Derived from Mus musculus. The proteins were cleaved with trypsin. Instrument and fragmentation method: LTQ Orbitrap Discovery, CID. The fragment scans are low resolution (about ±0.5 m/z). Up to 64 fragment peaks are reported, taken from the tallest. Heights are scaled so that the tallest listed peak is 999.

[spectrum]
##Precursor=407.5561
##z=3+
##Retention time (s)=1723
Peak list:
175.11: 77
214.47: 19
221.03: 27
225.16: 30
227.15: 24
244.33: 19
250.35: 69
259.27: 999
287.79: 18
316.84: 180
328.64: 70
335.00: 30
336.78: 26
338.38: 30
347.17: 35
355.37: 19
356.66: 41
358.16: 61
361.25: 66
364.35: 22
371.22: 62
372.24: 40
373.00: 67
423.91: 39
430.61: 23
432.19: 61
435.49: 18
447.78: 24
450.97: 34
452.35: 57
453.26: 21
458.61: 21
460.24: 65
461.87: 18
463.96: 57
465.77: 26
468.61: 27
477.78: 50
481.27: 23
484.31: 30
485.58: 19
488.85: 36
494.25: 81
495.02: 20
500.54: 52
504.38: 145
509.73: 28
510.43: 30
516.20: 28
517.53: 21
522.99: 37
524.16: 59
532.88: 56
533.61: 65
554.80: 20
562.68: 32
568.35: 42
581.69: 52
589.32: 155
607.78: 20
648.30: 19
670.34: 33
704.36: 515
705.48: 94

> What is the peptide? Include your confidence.
  (cam)-RFVEDVSRR, probability 85%

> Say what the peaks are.
175.11 [y1]; 259.27 [y4^2]; 316.84 [y5^2]; 361.25 [b2]; 460.24 [b3]; 504.38 [y8^2]; 589.32 [b4]; 704.36 [b5]; 705.48 [b5+i]

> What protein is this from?
Collagen alpha-2(VI) chain (Col6a2, Q02788), residues 869 to 877.

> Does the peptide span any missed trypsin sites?
Count: 2. Location: after R1 and R8.

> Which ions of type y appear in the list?
y1, y4, y5 and y8.

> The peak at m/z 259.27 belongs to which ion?
That peak, m/z 259.27, is y4^2: the last 4 residues (VSRR), charge 2+.